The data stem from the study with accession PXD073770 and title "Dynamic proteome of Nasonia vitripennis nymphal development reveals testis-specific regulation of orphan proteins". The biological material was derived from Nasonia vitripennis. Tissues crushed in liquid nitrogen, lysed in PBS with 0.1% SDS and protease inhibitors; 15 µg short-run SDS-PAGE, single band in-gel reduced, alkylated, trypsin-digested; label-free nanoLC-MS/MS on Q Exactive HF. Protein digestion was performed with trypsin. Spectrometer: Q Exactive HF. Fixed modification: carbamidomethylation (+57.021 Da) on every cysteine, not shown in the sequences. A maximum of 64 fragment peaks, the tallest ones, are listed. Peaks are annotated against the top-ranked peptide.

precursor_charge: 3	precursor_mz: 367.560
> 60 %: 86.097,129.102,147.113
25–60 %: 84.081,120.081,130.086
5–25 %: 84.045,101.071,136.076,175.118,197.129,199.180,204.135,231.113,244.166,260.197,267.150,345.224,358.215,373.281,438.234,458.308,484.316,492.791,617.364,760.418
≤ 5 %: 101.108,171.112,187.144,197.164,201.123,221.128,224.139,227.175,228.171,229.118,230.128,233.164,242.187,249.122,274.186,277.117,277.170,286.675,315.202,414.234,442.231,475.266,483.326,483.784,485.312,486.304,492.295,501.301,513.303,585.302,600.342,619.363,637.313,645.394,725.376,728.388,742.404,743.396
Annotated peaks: y1 +K at 147.113, y2 +I at 260.197, y3 +L at 373.281, y3++ at 187.144, y6 +GSQ at 645.394, y7 +D at 760.418, y9++ +KL at 501.301, b2 +VK at 228.171, b5 +LDG at 513.303, b7 +SQ at 728.388, y1-H2O at 129.102, y1-NH3 at 130.086, y2-H2O at 242.187, y4-H2O at 483.326, y4-NH3 at 484.316, y7-H2O at 742.404, y7-NH3 at 743.396, y9-H2O++ at 492.295, y9-NH3++ at 492.791, a5 at 485.312, int LI-CO at 199.180, int LD-CO at 201.123, int LI at 227.175, int LD at 229.118, int KLDG at 414.234, imm. Q-NH3 at 84.045, imm. K-NH3 at 84.081, imm. L/I at 86.097, imm. Q at 101.071, imm. K at 101.108
ID: VKLDGSQLIK [confident]
Formula: C49H89N13O15
Matched intensity: 69%
Protein match: 40S ribosomal protein S7 (100114772, A0A7M7QMA7)
Position in protein: 146-155
Protein's organism: Nasonia vitripennis
Precursor neutral mass: 1099.658 Da
Order not shown by the fragments: S6-Q7